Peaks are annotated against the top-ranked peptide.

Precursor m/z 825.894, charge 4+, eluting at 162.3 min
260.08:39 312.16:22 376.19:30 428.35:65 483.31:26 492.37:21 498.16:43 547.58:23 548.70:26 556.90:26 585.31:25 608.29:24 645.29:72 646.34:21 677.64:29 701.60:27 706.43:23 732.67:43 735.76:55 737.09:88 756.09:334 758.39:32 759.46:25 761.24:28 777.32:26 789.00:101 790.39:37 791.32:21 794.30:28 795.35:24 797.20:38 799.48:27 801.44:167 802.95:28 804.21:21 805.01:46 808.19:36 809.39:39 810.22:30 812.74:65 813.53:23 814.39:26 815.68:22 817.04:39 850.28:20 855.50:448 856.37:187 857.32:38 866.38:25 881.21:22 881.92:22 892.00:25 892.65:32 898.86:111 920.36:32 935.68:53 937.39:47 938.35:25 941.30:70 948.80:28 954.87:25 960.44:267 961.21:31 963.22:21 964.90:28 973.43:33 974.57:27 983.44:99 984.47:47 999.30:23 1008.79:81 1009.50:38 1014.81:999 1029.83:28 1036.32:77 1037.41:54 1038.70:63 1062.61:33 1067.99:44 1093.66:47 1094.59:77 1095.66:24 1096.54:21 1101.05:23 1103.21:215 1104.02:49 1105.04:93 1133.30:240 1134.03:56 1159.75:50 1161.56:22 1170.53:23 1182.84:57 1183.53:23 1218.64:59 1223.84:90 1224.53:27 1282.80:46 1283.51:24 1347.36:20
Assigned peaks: 260.08: b2, 312.16: y2, 498.16: y4, 608.29: b5, 645.29: y5, 646.34: y5 isotope, 737.09: b6, 756.09: y19³⁺, 758.39: y6, 789.00: y20³⁺, 855.50: y7, 856.37: y7 isotope, 866.38: b7, 898.86: y23³⁺, 937.39: b8, 938.35: b8 isotope, 960.44: y25³⁺, 983.44: y8, 984.47: y8 isotope, 1008.79: y26-H2O³⁺ or y26-NH3³⁺, 1014.81: y26³⁺, 1036.32: b9, 1037.41: b9 isotope, 1103.21: b19²⁺, 1105.04: y18²⁺, 1133.30: y19²⁺, 1223.84: b21²⁺
Potential peptides:
1) VC[Carbamidomethyl]YGQEEAVGPWYHLSAQEIQPLFGEHR [99%]
Explained intensity: 60%; Source protein: Cytosolic endo-beta-N-acetylglucosaminidase (ENGASE, Q8NFI3); Species: Homo sapiens; Observed mass: 3299.547 Da

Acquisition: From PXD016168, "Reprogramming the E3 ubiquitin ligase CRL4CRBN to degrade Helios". The biological source of the sample is Homo sapiens. The protein sample was treated with trypsin for digestion. Setup: Orbitrap Fusion Lumos, CID. Fragment tolerance: 0.5 m/z.